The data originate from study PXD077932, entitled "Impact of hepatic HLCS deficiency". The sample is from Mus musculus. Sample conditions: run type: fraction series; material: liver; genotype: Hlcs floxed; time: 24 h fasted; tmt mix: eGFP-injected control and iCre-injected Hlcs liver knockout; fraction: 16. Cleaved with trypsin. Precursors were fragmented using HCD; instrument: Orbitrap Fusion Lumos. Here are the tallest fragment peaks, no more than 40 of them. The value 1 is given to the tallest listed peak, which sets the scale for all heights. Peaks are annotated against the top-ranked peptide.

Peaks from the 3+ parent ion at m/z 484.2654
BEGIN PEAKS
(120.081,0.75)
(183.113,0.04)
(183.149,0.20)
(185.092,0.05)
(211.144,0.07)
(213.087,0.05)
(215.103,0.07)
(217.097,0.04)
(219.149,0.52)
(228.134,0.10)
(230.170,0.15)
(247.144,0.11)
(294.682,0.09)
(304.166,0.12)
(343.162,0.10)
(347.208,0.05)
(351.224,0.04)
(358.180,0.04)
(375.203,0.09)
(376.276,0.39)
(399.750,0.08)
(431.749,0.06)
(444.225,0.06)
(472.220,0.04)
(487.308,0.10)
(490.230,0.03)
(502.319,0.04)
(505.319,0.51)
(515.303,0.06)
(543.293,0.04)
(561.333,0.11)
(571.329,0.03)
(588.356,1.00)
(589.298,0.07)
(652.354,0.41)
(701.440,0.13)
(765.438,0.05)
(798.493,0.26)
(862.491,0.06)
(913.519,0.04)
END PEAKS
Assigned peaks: 376.276 (y1 +K(+229.16)), 505.319 (y2 +E), 652.354 (y3 +M(+15.99)), 765.438 (y4 +I), 862.491 (y5 +P), 431.749 (y5 2+), 247.144 (b2 +FV), 304.166 (b3 +G), 375.203 (b4 +A), 589.298 (b6 +VD), 487.308 (y2-H2O), 588.356 (y3-CH4SO), 701.440 (y4-CH4SO), 798.493 (y5-CH4SO), 399.750 (y5-CH4SO 2+), 913.519 (y6-CH4SO), 219.149 (a2), 347.208 (a4), 183.149 (PI-CO internal), 185.092 (DP-CO internal), 211.144 (PI internal), 213.087 (DP internal), 215.103 (VD internal), 228.134 (VGA internal), 343.162 (GAVD internal), 358.180 (PIM(+15.99) internal), 120.081 (imm(F)), 230.170 (cleaved tag)
Match: FVGAVDPIM(+15.99)EK(+229.16), probability 0.98
PTMs: oxidation on M9 and a TMT 6/10/11-plex tag on K11
Molecular formula: C63[13C]4H108N13[15N]O19S
Precursor mass error: +0.2 ppm
Bonds covered: 8 of 10
Protein: Argininosuccinate lyase (Asl, Q91YI0)
Observed mass: 1449.774 Da